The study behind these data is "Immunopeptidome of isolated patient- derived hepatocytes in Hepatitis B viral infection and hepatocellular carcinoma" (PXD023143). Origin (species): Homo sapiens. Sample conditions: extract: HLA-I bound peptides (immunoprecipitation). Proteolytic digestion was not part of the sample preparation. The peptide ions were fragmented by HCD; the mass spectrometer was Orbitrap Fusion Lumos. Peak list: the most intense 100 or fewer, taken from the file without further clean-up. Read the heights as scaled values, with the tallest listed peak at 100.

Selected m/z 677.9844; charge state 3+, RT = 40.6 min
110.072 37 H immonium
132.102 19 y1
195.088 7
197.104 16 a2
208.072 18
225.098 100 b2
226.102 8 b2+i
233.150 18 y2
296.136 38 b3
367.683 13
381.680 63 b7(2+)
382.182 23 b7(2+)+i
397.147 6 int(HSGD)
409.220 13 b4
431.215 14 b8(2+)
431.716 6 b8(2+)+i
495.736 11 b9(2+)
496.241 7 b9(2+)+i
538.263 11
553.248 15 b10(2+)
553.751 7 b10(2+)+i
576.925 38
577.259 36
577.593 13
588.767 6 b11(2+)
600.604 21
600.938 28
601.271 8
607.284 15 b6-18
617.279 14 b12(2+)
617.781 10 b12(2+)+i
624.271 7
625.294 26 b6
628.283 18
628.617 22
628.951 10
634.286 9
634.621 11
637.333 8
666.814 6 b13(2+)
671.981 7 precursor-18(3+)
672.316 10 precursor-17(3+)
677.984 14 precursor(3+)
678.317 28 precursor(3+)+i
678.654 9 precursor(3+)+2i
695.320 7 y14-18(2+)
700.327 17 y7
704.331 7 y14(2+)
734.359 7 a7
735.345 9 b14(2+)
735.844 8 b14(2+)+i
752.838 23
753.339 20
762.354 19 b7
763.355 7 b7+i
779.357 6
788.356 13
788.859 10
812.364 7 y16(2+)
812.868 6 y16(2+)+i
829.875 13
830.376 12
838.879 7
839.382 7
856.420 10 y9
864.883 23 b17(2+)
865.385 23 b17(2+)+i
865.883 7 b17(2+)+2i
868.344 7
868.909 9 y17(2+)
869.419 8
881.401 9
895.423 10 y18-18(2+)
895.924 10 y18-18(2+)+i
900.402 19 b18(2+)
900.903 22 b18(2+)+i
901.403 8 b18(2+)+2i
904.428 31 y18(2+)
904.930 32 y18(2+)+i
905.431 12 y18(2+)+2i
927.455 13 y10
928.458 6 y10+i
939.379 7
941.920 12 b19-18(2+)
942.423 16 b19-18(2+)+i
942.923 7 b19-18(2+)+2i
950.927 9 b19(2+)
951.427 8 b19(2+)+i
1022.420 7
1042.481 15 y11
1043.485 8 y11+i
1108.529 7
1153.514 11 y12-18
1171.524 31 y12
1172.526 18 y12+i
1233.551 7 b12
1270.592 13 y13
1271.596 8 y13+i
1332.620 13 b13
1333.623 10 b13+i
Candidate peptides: {"SHAISEHVEDAGVHSGDATL": "99%"}
Chemical formula: C84H130N26O33; Backbone bonds with an ion: 15 of 19; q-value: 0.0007; Species: Homo sapiens; Measured neutral mass: 2030.931 Da; Order not shown by the fragments: S1-H2, S5-E6, S15-D17